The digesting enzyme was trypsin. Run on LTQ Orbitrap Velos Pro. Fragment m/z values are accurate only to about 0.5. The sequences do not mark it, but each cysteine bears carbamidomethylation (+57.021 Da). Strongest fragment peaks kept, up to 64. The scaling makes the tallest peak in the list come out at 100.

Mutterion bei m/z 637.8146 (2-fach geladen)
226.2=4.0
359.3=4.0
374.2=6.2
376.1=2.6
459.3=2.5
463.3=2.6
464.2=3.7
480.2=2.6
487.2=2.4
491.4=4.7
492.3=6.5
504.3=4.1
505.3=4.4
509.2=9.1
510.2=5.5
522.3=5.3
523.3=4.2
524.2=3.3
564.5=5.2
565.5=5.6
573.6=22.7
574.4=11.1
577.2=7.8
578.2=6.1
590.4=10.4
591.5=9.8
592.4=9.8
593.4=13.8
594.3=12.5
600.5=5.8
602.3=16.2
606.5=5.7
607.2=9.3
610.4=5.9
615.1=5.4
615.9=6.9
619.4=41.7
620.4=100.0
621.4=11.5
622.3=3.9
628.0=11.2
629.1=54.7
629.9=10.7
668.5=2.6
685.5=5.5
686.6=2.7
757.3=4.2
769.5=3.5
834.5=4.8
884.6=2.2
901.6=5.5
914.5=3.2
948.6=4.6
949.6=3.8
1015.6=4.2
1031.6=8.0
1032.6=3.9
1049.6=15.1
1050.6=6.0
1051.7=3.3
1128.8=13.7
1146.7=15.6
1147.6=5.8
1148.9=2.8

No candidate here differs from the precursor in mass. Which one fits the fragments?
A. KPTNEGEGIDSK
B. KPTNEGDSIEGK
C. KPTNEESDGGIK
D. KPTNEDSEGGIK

D, i.e. KPTNEDSEGGIK.

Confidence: confident, 99%
Peak labels: 629.1: p-H2O++; 1146.7: y11; 1049.6: y10; 1128.8: b11; 590.4: y6; 1031.6: y10-H2O; 374.2: y4; 1050.6: y10 13C; 1147.6: y11 13C; 685.5: b6; 901.6: b8; 834.5: y8; 948.6: y9; 1015.6: b10; 226.2: b2; 686.6: b6 13C; 668.5: b6-NH3; 884.6: b8-NH3